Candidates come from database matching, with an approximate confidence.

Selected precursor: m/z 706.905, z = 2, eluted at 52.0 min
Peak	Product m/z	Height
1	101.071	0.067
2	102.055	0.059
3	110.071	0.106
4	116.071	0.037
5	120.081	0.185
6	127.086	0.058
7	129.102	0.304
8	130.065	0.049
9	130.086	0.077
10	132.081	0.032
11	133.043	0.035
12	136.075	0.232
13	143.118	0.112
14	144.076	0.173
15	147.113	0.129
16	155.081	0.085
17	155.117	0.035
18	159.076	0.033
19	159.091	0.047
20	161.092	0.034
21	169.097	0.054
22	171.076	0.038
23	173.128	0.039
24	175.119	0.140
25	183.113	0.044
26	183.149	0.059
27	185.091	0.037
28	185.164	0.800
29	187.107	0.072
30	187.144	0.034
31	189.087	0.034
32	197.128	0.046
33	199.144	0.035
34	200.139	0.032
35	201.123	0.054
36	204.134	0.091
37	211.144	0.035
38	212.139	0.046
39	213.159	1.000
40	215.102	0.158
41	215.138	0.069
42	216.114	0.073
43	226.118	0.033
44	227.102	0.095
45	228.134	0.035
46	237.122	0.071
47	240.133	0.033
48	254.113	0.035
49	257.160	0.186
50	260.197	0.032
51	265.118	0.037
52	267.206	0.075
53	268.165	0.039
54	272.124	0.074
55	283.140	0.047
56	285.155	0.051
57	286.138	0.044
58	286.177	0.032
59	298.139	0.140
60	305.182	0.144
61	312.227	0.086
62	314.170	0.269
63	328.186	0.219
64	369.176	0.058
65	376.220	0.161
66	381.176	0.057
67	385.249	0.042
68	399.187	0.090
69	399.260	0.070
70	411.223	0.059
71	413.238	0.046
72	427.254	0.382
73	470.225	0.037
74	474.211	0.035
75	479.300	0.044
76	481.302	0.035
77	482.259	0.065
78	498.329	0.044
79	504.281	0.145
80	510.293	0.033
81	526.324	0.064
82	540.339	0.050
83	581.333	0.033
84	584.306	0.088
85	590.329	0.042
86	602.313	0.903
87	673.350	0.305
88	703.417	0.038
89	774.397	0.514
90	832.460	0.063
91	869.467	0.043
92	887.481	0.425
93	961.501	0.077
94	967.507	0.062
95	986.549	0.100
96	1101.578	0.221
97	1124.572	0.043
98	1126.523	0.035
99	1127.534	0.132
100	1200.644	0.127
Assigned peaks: y1 147.113, y2 204.134, y3 305.182, y4 376.220, y6 602.313, y7 673.350, y8 774.397, y9 887.481, y10 986.549, y11 1101.578, y12 1200.644, b2 213.159, b3 312.227, b4 427.254, b5 526.324, y1-H2O 129.102, y1-NH3 130.086, y2-NH3 187.107, y6-H2O 584.306, y9-H2O 869.467, a2 185.164, a4 399.260, a5 498.329, int(TG) 159.076, int(AP) 169.097, int(LT-CO) 187.144, int(LT-H2O) 197.128, int(VD) 215.102, int(LT) 215.138, int(PE) 227.102, int(LTA-H2O) 268.165, int(LTA) 286.177, int(APE) 298.139, int(VDV) 314.170, int(LVD) 328.186, int(APEA) 369.176, int(TAPE) 399.187, immonium E 102.055
Best match: VLVDVLTAPEATGK 99%
Modified residues: none
Calculated mass: 1411.7922 Da
Explained intensity: 66%
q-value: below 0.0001
From protein: NAD(P)-binding domain-containing protein (PTTT1_LOCUS2834, A0A8J9WZL5)
Protein positions: 272-285
Protein's organism: Phaeodactylum tricornutum
Measured neutral mass: 1411.795 Da
Order not shown by the fragments: V1-L2, P9-E10

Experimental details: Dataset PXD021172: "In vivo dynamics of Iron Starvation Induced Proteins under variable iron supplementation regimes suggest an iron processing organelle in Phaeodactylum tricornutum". The sample derives from Phaeodactylum tricornutum. Cells grown in Mf medium, then 3 days iron-deficient ± 1 µM Ga(III)-DFCH; sonication with digitonin, acetone precipitation, trypsin digestion, ZipTip desalting; nanoLC C18 50 cm, 2 h gradient, Q Exactive Plus, HCD Top20 DDA. Sample details: material: cells. Peptides were produced with trypsin as the protease. The mass spectrometer used for acquisition was Q Exactive Plus.